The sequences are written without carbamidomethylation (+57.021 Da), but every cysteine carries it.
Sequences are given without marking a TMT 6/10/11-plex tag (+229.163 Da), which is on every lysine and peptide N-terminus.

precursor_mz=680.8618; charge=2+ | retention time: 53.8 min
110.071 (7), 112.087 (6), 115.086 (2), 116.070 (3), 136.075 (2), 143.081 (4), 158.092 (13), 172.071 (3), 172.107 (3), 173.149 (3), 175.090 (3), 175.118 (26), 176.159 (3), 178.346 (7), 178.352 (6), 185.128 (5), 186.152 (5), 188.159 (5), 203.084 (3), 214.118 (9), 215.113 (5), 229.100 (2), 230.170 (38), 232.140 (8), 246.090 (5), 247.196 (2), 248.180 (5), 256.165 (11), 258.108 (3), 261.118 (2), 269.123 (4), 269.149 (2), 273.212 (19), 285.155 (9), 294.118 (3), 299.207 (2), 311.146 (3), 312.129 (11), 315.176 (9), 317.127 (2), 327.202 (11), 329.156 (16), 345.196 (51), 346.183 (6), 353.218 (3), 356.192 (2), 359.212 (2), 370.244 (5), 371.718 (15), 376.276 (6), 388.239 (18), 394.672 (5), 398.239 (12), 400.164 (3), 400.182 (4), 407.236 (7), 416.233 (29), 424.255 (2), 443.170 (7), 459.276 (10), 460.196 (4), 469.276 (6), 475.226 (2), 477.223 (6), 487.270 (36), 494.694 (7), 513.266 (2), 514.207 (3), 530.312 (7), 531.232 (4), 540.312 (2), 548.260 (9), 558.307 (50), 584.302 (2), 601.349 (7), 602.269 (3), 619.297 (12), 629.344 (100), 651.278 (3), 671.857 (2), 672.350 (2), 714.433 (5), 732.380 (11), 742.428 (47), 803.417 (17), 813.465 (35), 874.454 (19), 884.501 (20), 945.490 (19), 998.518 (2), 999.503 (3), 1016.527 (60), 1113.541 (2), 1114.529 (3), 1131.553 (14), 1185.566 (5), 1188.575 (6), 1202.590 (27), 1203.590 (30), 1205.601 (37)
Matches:
1) DAAAALAAMNGR (0.99)
Modified residues: only the fixed ones
Chemical formula: C53[13C]4H98N17[15N]O18S
Theoretical neutral mass: 1359.7132 Da
Precursor error: -3.0 ppm
Intensity explained: 69%
Bond coverage: 11 of 11
Measured neutral mass: 1359.709 Da
Order not fixed by the main ion series: none
Ions assigned: 175.118 y1 | 232.140 y2 | 346.183 y3 | 477.223 y4 | 548.260 y5 | 619.297 y6 | 732.380 y7 | 803.417 y8 | 874.454 y9 | 945.490 y10 | 1016.527 y11 | 345.196 b1 | 416.233 b2 | 487.270 b3 | 558.307 b4 | 629.344 b5 | 742.428 b6 | 813.465 b7 | 884.501 b8 | 158.092 y1-NH3 | 215.113 y2-NH3 | 329.156 y3-NH3 | 460.196 y4-NH3 | 531.232 y5-NH3 | 602.269 y6-NH3 | 999.503 y11-NH3 | 388.239 a2 | 459.276 a3 | 530.312 a4 | 601.349 a5 | 714.433 a6 | 671.857 p-H2O++ | 672.350 p-NH3++ | 115.086 internal-AA-CO | 143.081 internal-AA | 172.071 internal-NG | 175.090 internal-AM-CO | 185.128 internal-AL | 203.084 internal-AM | 214.118 internal-AAA | 246.090 internal-MN | 256.165 internal-AAL | 285.155 internal-AAAA | 317.127 internal-AMN | 327.202 internal-AAAL | 112.087 immonium R-NH3 | 230.170 tag ion

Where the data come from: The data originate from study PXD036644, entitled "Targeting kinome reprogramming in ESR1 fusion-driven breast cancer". The study covers Homo sapiens and Mus musculus. Cryo-pulverized tumors lysed in 8M urea, LysC/trypsin digested, TMT11 labelled, high-pH RP fractionated (96 to 25 fractions); Fe-NTA phosphopeptide enrichment; Easy-nLC 1200 with Orbitrap Fusion Lumos, HCD. Sample conditions: material: patient-derived xenograft tumor; clinical group: ER-positive breast cancer; fraction: 05. The digest was prepared with trypsin. Fragmentation technique: HCD.